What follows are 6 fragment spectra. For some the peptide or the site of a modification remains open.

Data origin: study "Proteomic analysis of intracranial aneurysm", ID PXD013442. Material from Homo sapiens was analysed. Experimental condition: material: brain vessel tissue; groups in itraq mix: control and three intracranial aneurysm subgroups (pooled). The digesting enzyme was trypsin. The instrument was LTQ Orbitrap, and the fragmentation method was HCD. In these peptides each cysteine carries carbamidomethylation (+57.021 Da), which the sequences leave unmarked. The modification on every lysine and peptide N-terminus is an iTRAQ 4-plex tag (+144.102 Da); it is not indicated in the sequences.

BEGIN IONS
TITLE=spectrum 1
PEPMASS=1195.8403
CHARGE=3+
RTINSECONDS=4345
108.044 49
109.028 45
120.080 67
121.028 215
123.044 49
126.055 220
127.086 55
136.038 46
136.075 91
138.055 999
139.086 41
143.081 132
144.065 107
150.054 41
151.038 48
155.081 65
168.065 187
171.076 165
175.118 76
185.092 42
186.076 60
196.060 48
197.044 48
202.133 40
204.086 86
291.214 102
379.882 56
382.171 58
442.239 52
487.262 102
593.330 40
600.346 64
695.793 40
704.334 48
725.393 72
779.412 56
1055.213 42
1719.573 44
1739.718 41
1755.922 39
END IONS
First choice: no peptide assigned
Observed mass: 3584.499 Da

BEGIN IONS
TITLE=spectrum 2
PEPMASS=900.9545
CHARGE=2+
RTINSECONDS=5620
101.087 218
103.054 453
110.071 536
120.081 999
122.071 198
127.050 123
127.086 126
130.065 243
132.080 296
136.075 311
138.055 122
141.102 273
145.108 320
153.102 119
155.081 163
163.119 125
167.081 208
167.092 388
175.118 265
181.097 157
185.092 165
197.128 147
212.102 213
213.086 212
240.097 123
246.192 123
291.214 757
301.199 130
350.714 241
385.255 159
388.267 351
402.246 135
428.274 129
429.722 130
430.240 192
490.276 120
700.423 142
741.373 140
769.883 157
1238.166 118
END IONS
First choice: no peptide assigned
Observed mass: 1799.894 Da

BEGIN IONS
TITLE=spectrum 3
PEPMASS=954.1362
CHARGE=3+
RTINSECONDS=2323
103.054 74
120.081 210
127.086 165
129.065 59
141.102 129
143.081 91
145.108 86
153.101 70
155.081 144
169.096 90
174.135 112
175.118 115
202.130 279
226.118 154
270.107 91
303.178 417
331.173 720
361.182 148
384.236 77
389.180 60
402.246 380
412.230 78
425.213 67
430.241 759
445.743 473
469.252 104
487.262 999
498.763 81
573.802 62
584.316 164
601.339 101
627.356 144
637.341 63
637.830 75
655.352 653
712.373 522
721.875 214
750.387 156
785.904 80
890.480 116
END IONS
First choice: unknown
Observed mass: 2859.387 Da

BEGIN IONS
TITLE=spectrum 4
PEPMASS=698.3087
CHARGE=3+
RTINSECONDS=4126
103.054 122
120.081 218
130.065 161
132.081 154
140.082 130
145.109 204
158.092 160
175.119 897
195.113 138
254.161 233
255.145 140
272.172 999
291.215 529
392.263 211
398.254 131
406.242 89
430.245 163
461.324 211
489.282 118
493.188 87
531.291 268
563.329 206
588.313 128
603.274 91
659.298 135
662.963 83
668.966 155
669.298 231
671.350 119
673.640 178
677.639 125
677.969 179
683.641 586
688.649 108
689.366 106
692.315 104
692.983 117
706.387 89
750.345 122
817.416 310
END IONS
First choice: not identified
Observed mass: 2091.904 Da

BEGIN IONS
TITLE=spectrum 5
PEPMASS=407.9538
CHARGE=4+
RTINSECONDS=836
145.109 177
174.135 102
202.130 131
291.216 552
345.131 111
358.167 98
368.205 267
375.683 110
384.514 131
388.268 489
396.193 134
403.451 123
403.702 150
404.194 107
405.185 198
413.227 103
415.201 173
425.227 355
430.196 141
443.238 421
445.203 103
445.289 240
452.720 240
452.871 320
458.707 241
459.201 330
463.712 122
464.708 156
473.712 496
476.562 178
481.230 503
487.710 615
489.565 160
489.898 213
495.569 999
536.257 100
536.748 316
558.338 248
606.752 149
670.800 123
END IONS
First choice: no peptide assigned
Observed mass: 1627.786 Da

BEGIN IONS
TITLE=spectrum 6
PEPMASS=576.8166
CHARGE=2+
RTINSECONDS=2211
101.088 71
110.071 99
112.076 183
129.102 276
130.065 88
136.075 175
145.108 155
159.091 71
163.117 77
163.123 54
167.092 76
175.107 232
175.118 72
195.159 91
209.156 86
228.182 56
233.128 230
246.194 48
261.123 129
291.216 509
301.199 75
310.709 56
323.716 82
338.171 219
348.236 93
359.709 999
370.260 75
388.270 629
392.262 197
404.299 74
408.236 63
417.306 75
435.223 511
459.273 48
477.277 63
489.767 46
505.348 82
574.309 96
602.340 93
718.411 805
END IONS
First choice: FSGAGSGGPK, 0.45; else other, 0.55
Observed mass: 1151.619 Da
Ions assigned: 291.216 (y1); 388.270 (y2); 370.260 (y2-H2O); 408.236 (a3); 145.108 (cleaved tag)